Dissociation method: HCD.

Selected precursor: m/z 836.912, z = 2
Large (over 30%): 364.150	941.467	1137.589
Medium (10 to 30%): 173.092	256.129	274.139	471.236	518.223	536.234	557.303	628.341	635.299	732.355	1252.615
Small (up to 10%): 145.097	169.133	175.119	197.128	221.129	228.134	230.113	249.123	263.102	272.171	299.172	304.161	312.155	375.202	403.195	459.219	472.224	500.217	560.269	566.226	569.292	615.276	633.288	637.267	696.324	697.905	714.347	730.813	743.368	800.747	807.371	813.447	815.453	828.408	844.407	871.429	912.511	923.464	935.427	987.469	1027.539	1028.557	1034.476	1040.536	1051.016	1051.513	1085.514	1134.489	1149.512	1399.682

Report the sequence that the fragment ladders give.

The neutral mass of the precursor (m/z 836.912, 2+) is 1671.809 Da.

We read the y series from the C-terminus, starting from water plus a proton (19.018):
y1 175.119: +156.101 = R
y2 272.171: +97.052 = P
y ion 557.303: +285.132 = maybe E + R, or V + W; order not shown
y ion 628.341: +71.038 = A
y ion 743.368: +115.027 = D
y ion 844.407: +101.039 = T
y ion 941.467: +97.060 = P
y ion 1040.536: +99.069 = V
y ion 1137.589: +97.053 = P
y ion 1252.615: +115.026 = D
y ion 1399.682: +147.067 = F
From: last y ion; to: whole peptide (MH+); difference: 273.13 = a gap (residues unknown)

Reading the b ions from the N-terminus, with a proton (1.007) as the start:
b2 173.092: +172.085 = maybe A + T; order not shown
b3 274.139: +101.047 = T
b5 536.234: +262.095 = maybe D + F, or M + M; order not shown
b6 633.288: +97.054 = P
b7 732.355: +99.067 = V

Reading, N- to C-terminus: [172.085 Da]TFDPVPTDA[285.132 Da]PR (unresolved stretches are given as masses).

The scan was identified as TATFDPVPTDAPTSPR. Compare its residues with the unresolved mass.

TA accounts for the 172.085 gap (calc. 172.085).
PTS accounts for the 285.132 gap (calc. 285.132).
The peptide's calculated mass is 1671.810 Da.

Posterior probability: 99%
Assigned peaks: y1 +R 175.119 | y2 +P 272.171 | y5 +PTS 557.303 | y6 +A 628.341 | y7 +D 743.368 | y8 +T 844.407 | y9 +P 941.467 | y9^2 471.236 | y10 +V 1040.536 | y11 +P 1137.589 | y11^2 569.292 | y12 +D 1252.615 | y13 +F 1399.682 | b2 +TA 173.092 | b3 +T 274.139 | b5 +FD 536.234 | b6 +P 633.288 | b7 +V 732.355 | y9-H2O 923.464 | b3-H2O 256.129 | b4-H2O 403.195 | b5-H2O 518.223 | b6-H2O 615.276 | b7-H2O 714.347 | a2 145.097 | int PV-CO 169.133 | int PV 197.128 | int TF-CO 221.129 | int TF 249.123 | int FD 263.102 | int DPV 312.155 | int TFD 364.150